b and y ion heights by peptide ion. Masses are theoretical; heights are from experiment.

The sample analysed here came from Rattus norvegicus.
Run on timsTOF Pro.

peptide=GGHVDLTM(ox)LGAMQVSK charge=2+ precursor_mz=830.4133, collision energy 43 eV
351.178 | 100 <b4>
592.312 | 80 <y5>
461.272 | 78 <y4>
252.109 | 70 <b3>
234.145 | 59 <y2>
1194.622 | 59 <y11>
833.455 | 45 <y8>
720.371 | 34 <y7>

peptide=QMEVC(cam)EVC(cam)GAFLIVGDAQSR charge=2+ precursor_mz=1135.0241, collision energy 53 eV
1036.390 | 100 <b8>
262.151 | 82 <y2>
390.210 | 79 <y3>
461.247 | 68 <y4>
732.363 | 63 <y7>
777.291 | 59 <b6>
488.217 | 56 <b4>
876.359 | 52 <b7>
845.448 | 50 <y8>
648.248 | 50 <b5>
1393.689 | 46 <y13>
389.149 | 45 <b3>
576.274 | 44 <y5>
958.532 | 34 <y9>
633.295 | 33 <y6>
1636.753 | 33 <b14>
1537.685 | 26 <b13>
1176.637 | 24 <y11>
1492.758 | 10 <y14>

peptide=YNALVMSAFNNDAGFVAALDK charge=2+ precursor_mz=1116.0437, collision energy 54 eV
349.151 | 100 <b3>
517.298 | 74 <y5>
561.303 | 72 <b5>
820.456 | 67 <y8>
1006.520 | 67 <y10>
278.114 | 61 <b2>
616.366 | 56 <y6>
462.235 | 53 <b4>
446.261 | 42 <y4>
891.493 | 34 <y9>
1381.675 | 34 <y13>
692.344 | 29 <b6>
1234.606 | 26 <y12>
850.413 | 22 <b8>
1539.744 | 22 <y15>

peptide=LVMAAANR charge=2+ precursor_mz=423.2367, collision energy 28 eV
633.314 | 100 <y6>
502.273 | 43 <y5>
431.236 | 24 <y4>
732.382 | 14 <y7>
344.200 | 7 <b3>
289.162 | 6 <y2>
360.199 | 6 <y3>
557.312 | 5 <b6>
415.237 | 4 <b4>

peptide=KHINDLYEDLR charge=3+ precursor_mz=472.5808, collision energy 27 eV
532.273 | 100 <y4>
695.336 | 88 <y5>
403.230 | 80 <y3>
304.661 | 75 <b5 2+>
493.288 | 72 <b4>
288.203 | 69 <y2>
884.462 | 69 <b7>
721.399 | 46 <b6>
266.161 | 40 <b2>
379.245 | 38 <b3>
608.315 | 30 <b5>
808.420 | 29 <y6>